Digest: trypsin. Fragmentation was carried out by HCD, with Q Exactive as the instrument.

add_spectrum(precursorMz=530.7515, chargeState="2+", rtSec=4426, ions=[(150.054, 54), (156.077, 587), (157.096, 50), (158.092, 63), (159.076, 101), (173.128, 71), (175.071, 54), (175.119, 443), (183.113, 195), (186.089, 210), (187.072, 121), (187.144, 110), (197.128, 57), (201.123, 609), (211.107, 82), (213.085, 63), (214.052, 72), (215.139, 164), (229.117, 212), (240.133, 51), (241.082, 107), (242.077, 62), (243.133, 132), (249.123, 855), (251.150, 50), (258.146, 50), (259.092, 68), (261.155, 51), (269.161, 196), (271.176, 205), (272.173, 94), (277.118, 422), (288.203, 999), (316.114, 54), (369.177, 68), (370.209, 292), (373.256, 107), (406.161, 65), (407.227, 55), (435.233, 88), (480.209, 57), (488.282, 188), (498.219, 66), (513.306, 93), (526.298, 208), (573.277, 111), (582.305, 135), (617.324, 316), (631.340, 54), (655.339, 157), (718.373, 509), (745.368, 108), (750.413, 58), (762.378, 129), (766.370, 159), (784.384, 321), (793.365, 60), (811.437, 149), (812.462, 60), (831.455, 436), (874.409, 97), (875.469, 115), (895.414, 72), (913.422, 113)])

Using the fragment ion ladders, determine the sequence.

The precursor at m/z 530.7515 with charge 2+ has a neutral mass of 1059.488 Da.

The y ladder begins at 19.018 (water plus a proton) and is read from the C-terminus:
y1 156.077: +137.059 = H
y2 269.161: +113.084 = L/I
y3 370.209: +101.048 = T
y? 526.298: +156.089 = a mass that would fit R, or G + V
y? 655.339: +129.041 = E
y? 784.384: +129.045 = E
y? 913.422: +129.038 = E
The last y ion falls 147.07 short of MH+, which corresponds to F

Here is the b series, read from the N-terminus and starting from a proton (1.007):
b2 277.118: +276.111 = a mass that would fit E + F
b3 406.161: +129.043 = E

Result: FEEE[156.089 Da]TLH, incomplete where a mass is shown. Any L could be I.

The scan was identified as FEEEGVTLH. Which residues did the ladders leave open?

- GV: calculated 156.090, observed 156.089
Calculated mass 1059.487 Da; observed 1059.488 Da.

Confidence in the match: 0.99
Interpreted peaks:
156.077  y1
240.133  int GVT-H2O
249.123  a2
251.150  y2-H2O
258.146  int GVT
269.161  y2
277.118  b2
316.114  int EEG
370.209  y3
406.161  b3
526.298  y5
655.339  y6
766.370  y7-H2O
784.384  y7
895.414  y8-H2O
913.422  y8